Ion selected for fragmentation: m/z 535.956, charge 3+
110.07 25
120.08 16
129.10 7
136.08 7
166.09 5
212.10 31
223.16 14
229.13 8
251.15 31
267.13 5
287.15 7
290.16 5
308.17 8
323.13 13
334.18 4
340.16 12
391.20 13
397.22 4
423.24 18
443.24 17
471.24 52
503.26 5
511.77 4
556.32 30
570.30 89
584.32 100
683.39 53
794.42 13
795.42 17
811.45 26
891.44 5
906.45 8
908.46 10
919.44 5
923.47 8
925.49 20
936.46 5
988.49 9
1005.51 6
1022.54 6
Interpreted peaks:
166.09 → y1 +F
267.13 → y2 +T
423.24 → y3 +R
570.30 → y4 +F
683.39 → y5 +L
811.45 → y6 +Q
925.49 → y7 +N
1022.54 → y8 +P
511.77 → y8(2+)
251.15 → b2 +HL
308.17 → b3 +G
471.24 → b4 +Y
584.32 → b5 +L
795.42 → b7 +PN
923.47 → b8 +Q
794.42 → y6-NH3
397.22 → y6-H2O(2+)
908.46 → y7-NH3
1005.51 → y8-NH3
503.26 → y8-NH3(2+)
290.16 → b3-H2O
906.45 → b8-NH3
223.16 → a2
443.24 → a4
556.32 → a5
212.10 → int PN
334.18 → int LGY
340.16 → int PNQ
110.07 → imm(H)
120.08 → imm(F)
136.08 → imm(Y)
Putative peptide: HLGYLPNQLFRTF
Estimated probability: 99%
Chemical formula: C77H112N20O18; Bond coverage: 11 of 12; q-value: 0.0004; Taxon: Homo sapiens; Observed mass: 1604.846 Da; Order taken from the database: H1-L2

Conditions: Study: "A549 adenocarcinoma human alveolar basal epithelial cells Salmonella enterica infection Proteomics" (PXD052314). Species listed for the study: Escherichia coli and Homo sapiens. The sample: strain: A549; material: cells. Take into account that no protease digestion was applied to these peptides. Mass spectrometer Orbitrap Exploris 480, fragmentation HCD.